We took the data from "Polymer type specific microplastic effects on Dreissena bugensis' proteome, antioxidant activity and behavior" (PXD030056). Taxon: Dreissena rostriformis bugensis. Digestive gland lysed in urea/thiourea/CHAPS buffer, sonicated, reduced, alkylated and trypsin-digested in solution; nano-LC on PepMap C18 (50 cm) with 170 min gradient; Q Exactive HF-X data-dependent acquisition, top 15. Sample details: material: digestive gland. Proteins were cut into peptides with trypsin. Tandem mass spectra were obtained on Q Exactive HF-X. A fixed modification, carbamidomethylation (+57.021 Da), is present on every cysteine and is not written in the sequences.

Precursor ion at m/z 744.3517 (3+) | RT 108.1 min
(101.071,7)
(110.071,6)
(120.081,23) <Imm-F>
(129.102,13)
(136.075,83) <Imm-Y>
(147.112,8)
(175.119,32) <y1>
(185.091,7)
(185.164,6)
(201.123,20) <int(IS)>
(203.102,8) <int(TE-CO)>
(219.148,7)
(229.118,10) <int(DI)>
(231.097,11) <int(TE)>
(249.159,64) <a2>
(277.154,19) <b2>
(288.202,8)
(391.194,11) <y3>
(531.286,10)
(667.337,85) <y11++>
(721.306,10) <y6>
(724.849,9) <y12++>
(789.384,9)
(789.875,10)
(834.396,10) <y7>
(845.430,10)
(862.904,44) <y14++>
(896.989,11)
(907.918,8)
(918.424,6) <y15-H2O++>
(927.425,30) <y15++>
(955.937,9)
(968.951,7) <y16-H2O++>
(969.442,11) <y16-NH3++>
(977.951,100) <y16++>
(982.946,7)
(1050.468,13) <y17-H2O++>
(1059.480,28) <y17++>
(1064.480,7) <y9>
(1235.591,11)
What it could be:
1. IYTEFEDIRTEISNETDR: very strong, 99%
Mods: none
Formula: C95H147N25O37
Calculated mass: 2230.0390 Da
Precursor mass error: -2.6 ppm
Bonds covered: 11 of 17
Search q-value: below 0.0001
Observed mass: 2230.033 Da